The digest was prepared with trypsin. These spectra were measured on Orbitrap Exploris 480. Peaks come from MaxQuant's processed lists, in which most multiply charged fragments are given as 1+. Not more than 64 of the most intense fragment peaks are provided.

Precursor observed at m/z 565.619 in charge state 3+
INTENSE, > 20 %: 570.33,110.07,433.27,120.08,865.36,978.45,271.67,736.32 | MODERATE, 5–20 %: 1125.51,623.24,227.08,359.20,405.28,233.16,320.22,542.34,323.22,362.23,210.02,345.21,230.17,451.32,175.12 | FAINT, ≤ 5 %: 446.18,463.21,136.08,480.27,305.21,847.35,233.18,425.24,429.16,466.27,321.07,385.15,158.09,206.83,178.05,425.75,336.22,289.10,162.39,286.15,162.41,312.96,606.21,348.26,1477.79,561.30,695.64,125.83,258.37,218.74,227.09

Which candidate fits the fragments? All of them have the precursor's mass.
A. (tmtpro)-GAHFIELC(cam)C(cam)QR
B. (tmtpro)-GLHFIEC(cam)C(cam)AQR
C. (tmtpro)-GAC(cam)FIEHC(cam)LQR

The peptide is (tmtpro)-GAHFIELC(cam)C(cam)QR (A).

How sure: 0.99
Explained peaks:
570.33 → b3
110.07 → immonium H
433.27 → b2
120.08 → immonium F
865.36 → y6
978.45 → y7
736.32 → y5
1125.51 → y8
623.24 → y4
359.20 → b4++
405.28 → a2
542.34 → a3
362.23 → b1
175.12 → y1
446.18 → y3-NH3
463.21 → y3
480.27 → b6++
305.21 → tag ion
847.35 → y6-H2O
321.07 → internal-C(cam)C(cam)
158.09 → y1-NH3
289.10 → internal-C(cam)Q
286.15 → y2-NH3
606.21 → y4-NH3